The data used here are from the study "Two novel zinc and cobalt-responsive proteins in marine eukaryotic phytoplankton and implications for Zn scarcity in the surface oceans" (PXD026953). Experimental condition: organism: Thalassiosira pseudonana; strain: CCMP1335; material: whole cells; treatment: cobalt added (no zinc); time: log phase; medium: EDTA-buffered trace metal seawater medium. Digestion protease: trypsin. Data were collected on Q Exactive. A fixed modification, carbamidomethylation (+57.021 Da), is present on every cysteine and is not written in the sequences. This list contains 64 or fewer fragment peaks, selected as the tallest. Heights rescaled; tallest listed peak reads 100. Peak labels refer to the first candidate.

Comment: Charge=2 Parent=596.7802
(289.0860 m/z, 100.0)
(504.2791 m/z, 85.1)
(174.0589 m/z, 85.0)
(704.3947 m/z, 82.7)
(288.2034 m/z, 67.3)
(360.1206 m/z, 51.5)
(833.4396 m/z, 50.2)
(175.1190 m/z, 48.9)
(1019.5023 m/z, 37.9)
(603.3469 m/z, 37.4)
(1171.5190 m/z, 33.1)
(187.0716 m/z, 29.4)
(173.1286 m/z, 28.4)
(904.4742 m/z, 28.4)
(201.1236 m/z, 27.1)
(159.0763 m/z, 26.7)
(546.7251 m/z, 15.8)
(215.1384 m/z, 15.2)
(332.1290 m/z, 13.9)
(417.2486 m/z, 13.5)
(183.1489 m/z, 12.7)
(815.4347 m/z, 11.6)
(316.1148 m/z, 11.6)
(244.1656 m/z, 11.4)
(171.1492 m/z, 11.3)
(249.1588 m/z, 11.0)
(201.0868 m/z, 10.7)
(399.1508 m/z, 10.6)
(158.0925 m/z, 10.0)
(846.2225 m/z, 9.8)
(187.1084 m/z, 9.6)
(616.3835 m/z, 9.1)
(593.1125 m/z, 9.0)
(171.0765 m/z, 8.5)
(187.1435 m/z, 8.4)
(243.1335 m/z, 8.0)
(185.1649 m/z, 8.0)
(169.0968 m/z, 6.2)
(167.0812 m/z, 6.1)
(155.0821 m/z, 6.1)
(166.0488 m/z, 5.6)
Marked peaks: 175.1190 y1, 288.2034 y2, 417.2486 y3, 504.2791 y4, 603.3469 y5, 704.3947 y6, 833.4396 y7, 904.4742 y8, 1019.5023 y9, 174.0589 b1, 289.0860 b2, 360.1206 b3, 158.0925 y1-NH3, 815.4347 y7-H2O, 332.1290 a3, 159.0763 int(DA-CO), 169.0968 int(VS-H2O), 173.1286 int(TV-CO), 187.0716 int(DA), 187.1084 int(VS), 201.0868 int(AE), 201.1236 int(TV), 215.1384 int(EL-CO), 243.1335 int(EL), 316.1148 int(DAE)
Leading candidate: [+42.0106]-MDAETVSELR (99%)
Theoretical neutral mass: 1191.5442 Da
Precursor mass error: +1.4 ppm
Protein: RS15B, ribosomal protein 15B 40S small ribosomal subunit (RS15B, B8BXM5)
Residues: 1-10
Neutral mass: 1191.546 Da